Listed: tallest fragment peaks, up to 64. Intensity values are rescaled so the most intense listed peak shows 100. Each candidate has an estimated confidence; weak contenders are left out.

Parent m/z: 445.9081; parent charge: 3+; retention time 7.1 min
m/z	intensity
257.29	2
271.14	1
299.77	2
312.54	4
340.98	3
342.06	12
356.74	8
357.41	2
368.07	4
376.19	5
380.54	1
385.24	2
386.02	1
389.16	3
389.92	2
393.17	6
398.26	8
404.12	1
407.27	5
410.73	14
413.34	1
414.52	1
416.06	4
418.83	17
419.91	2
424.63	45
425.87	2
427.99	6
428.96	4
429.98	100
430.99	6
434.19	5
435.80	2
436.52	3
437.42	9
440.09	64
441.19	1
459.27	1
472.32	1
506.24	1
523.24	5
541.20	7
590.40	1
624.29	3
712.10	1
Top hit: [+229.1629]-SSHGNTM[+15.9949]K[+229.1629] (0.99)
PTMs: a TMT 6/10/11-plex tag on the N-terminus, oxidation on M7 and a TMT 6/10/11-plex tag on K8 | Mass error: +0.5 ppm | Matched intensity: 23% | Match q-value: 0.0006 | Order not fixed by the main ion series: S1-H3, G4-N5, M7-K8
Annotated peaks: 356.74 (b5++), 407.27 (b6++), 440.09 (p-H2O+++), 541.20 (b3), 624.29 (y3)

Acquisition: The sample was sourced from Mus musculus. The proteins were cleaved with trypsin. Fragmentation = CID. Expect fragment mass errors of up to 0.5 m/z.